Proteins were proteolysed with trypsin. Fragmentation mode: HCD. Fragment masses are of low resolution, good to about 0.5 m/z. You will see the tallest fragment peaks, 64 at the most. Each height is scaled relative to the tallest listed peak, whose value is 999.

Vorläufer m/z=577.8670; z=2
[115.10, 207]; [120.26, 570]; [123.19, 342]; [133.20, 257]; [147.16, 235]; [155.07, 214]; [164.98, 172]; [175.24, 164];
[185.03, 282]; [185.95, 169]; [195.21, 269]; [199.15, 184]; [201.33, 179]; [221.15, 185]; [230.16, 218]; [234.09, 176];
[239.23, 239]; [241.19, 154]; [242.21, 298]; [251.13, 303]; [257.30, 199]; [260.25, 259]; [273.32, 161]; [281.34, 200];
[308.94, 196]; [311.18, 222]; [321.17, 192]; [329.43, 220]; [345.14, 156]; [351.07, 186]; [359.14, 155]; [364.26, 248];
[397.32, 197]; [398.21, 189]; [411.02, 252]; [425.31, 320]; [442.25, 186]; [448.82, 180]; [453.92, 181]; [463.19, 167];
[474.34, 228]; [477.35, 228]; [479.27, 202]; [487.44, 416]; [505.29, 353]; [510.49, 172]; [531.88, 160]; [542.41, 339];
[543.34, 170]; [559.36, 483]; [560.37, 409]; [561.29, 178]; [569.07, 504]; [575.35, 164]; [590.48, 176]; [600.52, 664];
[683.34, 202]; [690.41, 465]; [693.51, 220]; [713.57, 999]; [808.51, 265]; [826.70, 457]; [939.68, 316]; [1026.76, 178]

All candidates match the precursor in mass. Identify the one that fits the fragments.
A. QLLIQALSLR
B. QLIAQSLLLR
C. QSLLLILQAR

QSLLLILQAR, labeled C. b and y ions matched in the spectrum: 4 for A, 3 for B and 9 for C.

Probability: 0.99
Peak annotations: 175.24 (y1), 199.15 (b2-NH3), 329.43 (b3), 425.31 (b4-NH3), 442.25 (b4), 487.44 (y4), 569.07 (precursor-H2O^2), 600.52 (y5), 713.57 (y6), 826.70 (y7), 939.68 (y8), 1026.76 (y9)